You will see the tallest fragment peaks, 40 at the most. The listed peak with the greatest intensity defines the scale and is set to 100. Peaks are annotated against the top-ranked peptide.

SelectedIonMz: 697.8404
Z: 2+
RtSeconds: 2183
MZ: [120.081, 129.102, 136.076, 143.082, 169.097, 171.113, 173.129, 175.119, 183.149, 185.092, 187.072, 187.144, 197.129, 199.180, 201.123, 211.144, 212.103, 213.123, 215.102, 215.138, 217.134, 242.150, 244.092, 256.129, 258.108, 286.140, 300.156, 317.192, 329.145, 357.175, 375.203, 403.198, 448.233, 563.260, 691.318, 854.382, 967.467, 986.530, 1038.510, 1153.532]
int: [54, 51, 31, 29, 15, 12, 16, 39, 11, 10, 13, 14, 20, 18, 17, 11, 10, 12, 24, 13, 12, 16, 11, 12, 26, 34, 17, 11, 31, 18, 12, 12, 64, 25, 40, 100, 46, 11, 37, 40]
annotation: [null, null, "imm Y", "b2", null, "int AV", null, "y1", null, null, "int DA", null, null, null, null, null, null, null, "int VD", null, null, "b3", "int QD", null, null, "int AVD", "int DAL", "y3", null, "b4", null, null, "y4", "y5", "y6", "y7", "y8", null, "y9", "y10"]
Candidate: AAVDALYQDMAAR
Conf.: 0.99
PTMs: none; Theoretical neutral mass: 1393.6660 Da; Bonds covered: 10 of 12; Cleavage: one end was not made by the enzyme

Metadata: Digestion of the proteins employed trypsin. Instrument of acquisition: Q Exactive.